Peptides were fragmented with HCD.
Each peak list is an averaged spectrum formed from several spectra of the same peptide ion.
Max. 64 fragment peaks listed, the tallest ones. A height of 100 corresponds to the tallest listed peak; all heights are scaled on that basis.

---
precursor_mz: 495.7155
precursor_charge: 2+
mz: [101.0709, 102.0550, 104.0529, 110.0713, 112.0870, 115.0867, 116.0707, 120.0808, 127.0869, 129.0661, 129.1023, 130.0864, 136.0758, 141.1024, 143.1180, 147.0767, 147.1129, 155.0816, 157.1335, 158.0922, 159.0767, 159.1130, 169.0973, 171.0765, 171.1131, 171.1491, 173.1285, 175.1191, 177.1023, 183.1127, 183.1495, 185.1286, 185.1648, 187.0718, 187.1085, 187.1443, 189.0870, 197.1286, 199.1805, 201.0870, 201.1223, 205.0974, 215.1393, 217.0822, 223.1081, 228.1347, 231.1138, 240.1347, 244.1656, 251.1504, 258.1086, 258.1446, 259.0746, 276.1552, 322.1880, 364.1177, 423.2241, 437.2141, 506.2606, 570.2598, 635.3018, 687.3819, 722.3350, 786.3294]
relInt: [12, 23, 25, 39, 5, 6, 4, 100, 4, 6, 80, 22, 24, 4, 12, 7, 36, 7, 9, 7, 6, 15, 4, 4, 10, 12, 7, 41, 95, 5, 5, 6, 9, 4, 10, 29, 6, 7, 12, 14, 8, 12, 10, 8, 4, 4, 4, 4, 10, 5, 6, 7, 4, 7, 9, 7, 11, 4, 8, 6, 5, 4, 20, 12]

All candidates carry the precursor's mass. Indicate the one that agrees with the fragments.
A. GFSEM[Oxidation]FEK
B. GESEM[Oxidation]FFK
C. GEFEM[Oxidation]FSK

A fits best.

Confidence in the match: 0.99
Peak assignments:
m/z 102.0550: immonium E
m/z 104.0529: immonium M
m/z 120.0808: immonium F
m/z 129.1023: y1-H2O
m/z 130.0864: y1-NH3
m/z 147.1129: y1
m/z 177.1023: a2
m/z 205.0974: b2
m/z 258.1446: y2-H2O
m/z 276.1552: y2
m/z 364.1177: int SEM[Oxidation]
m/z 423.2241: y3
m/z 506.2606: y4-CH4SO
m/z 570.2598: y4
m/z 635.3018: y5-CH4SO
m/z 722.3350: y6-CH4SO
m/z 786.3294: y6